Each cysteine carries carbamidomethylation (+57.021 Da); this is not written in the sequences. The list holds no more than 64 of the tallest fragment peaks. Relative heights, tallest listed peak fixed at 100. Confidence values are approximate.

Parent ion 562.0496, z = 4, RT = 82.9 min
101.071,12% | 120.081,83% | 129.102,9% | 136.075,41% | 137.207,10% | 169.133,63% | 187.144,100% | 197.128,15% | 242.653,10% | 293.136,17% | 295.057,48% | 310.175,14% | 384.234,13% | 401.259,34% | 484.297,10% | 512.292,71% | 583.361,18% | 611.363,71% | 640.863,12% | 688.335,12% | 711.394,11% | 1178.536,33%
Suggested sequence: RLNQVIFPVSYNDK(+114.04)FYK - 90%
Calculated mass: 2244.1691 Da; Cleavages seen: 5 of 16; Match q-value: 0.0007; Organism: Homo sapiens; Measured neutral mass: 2244.169 Da; Residues the ladder does not order: R1-N3, I6-V9, S10-F15, Y16-K17
Peaks accounted for:
101.071,12% imm Q | 120.081,83% imm F | 129.102,9% y1-H2O | 136.075,41% imm Y | 137.207,10% n/a | 169.133,63% internal-PV-CO | 187.144,100% n/a | 197.128,15% internal-PV | 242.653,10% n/a | 293.136,17% n/a | 295.057,48% n/a | 310.175,14% y2 | 384.234,13% b3 | 401.259,34% n/a | 484.297,10% a4 | 512.292,71% b4 | 583.361,18% a5 | 611.363,71% b5 | 640.863,12% n/a | 688.335,12% n/a | 711.394,11% n/a | 1178.536,33% y8

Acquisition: The analysed material came from Homo sapiens. Digestion enzyme: trypsin. Instrument of acquisition: Q Exactive.